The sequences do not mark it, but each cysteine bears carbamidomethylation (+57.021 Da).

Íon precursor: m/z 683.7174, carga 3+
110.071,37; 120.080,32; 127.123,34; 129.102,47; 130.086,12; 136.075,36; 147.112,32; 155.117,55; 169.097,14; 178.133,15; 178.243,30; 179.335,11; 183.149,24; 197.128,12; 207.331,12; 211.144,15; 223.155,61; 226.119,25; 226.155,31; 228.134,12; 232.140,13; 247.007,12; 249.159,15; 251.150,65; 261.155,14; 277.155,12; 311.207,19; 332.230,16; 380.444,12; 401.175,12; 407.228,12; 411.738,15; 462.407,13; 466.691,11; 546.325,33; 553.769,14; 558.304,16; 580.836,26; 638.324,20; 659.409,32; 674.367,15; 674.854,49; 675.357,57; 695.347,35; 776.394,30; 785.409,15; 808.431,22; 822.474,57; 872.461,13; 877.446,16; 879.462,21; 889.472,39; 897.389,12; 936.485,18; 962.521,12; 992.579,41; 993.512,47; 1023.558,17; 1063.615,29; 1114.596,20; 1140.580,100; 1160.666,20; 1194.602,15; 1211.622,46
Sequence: INGKFESLPAGIYIVDGKK
Est. probability: 0.99
Formula: C95H153N23O27
Precursor error: -0.1 ppm
Matched intensity: 35%
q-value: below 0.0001
Residues whose order the peaks leave open: I1-N2, G3-S7, V15-D16, G17-K18
Annotation: 147.112 is y1 +K | 332.230 is y3 +GK | 546.325 is y5 +VD | 659.409 is y6 +I | 822.474 is y7 +Y | 411.738 is y7^2 | 992.579 is y9 +GI | 1063.615 is y10 +A | 1160.666 is y11 +P | 580.836 is y11^2 | 228.134 is b2 +IN | 776.394 is b7 | 889.472 is b8 +L | 1114.596 is b11 +PAG | 129.102 is y1-18 | 130.086 is y1-17 | 872.461 is b8-17 | 879.462 is b17-17^2 | 226.119 is int(PAG) | 120.080 is Imm-F | 136.075 is Imm-Y

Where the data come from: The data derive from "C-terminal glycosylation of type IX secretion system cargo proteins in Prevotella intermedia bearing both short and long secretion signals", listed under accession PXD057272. Sample origin: Prevotella intermedia ATCC 25611 = DSM 20706. The protease used was trypsin. These spectra were measured on Orbitrap Fusion Lumos.